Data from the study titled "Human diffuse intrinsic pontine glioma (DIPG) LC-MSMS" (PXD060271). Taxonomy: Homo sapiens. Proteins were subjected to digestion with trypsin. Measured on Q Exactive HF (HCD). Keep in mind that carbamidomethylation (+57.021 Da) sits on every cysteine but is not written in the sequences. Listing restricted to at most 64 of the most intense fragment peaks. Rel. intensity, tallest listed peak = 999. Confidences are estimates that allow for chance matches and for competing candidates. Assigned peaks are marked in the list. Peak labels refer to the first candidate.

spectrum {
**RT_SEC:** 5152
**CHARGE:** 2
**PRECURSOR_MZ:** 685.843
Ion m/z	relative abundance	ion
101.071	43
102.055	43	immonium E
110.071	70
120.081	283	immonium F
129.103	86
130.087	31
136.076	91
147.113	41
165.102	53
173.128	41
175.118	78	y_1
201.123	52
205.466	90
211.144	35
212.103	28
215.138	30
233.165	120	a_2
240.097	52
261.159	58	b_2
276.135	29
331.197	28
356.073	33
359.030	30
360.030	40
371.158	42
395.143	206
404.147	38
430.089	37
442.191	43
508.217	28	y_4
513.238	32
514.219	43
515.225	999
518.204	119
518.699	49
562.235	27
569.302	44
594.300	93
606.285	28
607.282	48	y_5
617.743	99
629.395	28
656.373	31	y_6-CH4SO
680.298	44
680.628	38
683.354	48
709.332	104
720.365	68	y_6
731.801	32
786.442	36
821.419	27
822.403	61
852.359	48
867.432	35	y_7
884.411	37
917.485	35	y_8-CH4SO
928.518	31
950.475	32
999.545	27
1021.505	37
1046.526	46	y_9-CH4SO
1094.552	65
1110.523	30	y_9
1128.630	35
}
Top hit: LFENFLVDM(ox)AR
Estimated confidence: secure, 99%
Next best: none
Molecular formula: C62H95N15O18S
Backbone bonds with an ion: 6 of 10
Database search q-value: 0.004
Protein: Inositol 1,4,5-trisphosphate-gated calcium channel ITPR2 (ITPR2, Q14571)
Location: 1450-1460
Measured neutral mass: 1369.671 Da
Order taken from the database: L1-F2, E3-N4, D8-A10